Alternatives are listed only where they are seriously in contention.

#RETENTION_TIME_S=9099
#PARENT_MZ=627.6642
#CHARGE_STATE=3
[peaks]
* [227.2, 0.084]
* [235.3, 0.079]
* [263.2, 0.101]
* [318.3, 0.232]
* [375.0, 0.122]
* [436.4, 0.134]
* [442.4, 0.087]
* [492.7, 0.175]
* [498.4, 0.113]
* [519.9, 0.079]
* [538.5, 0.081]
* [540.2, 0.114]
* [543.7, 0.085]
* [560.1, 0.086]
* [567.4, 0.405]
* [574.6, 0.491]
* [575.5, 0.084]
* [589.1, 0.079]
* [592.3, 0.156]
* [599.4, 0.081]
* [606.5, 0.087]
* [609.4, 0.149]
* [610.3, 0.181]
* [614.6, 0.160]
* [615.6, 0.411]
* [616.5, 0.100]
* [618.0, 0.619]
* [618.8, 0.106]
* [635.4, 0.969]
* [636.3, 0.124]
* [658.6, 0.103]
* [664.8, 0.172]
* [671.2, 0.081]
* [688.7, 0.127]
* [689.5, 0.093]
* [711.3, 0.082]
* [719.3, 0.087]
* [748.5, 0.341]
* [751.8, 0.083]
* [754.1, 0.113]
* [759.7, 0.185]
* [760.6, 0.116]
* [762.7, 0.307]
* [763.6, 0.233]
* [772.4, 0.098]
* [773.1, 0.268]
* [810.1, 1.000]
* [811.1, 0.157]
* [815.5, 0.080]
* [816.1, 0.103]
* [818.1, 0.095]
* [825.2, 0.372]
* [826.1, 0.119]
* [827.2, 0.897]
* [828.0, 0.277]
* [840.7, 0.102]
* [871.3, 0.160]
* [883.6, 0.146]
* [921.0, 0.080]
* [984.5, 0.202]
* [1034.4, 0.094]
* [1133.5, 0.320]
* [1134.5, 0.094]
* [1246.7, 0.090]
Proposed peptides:
* YVPYGPVEEVLPYLSR (prob. 0.90)
Chemical formula: C90H133N19O25
Monoisotopic mass: 1879.9720 Da
Bonds covered: 6 of 15
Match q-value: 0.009
Labelled peaks: 235.3 (a2), 263.2 (b2), 318.3 (y5^2), 538.5 (y4), 567.4 (b10^2), 635.4 (y5), 636.3 (y5 isotope), 748.5 (y6), 754.1 (b13^2), 810.1 (y14^2), 1034.4 (b9), 1133.5 (b10), 1134.5 (b10 isotope), 1246.7 (b11)

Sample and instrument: Origin (species): Magallana gigas. Experimental condition: material: gill mitochondria; extract: phosphoprotein-enriched mitochondrial proteins. The peptides come from proteins digested with trypsin. Fragmentation was done with CID. Low-resolution MS/MS; allow 0.5 m/z on fragment masses.